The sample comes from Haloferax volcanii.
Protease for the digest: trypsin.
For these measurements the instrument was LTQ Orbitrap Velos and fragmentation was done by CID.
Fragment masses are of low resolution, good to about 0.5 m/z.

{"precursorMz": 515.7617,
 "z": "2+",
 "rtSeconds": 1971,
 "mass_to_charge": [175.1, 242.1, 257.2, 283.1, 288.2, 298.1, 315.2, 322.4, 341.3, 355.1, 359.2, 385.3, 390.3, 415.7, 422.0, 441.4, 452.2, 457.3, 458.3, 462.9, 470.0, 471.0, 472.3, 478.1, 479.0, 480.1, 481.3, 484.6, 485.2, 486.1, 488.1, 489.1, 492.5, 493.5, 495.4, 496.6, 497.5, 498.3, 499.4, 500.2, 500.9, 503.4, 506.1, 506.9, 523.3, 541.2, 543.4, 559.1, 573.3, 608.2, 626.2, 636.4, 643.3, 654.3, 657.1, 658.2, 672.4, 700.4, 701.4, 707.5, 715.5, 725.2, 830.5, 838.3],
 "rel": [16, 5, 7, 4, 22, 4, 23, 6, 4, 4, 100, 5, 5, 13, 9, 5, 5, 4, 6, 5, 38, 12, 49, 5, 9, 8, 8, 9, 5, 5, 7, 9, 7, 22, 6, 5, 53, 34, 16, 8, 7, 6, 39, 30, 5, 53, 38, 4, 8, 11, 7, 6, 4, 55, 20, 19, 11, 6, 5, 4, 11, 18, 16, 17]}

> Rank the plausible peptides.
EADGDAIALR, 0.99

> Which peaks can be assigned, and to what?
175.1 = y1, 288.2 = y2 or a3, 298.1 = b3-H2O, 341.3 = y3-H2O, 355.1 = b4-H2O, 359.2 = y3, 415.7 = y8^2, 472.3 = y4, 488.1 = b5, 541.2 = b6-H2O, 543.4 = y5, 559.1 = b6, 654.3 = b7-H2O, 672.4 = b7, 715.5 = y7, 725.2 = b8-H2O, 830.5 = y8

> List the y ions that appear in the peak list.
y1, y3, y4, y5, y7 and y8.

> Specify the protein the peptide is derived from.
GNAT family N-acetyltransferase (FQA18_02080, A0A558GER0), residues 132 to 141.

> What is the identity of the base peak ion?
Peak m/z 359.2 -> y3: the last 3 residues (ALR), charge 1+.

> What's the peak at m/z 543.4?
m/z 543.4 corresponds to y5, i.e. the last 5 residues (AIALR), charge 1+.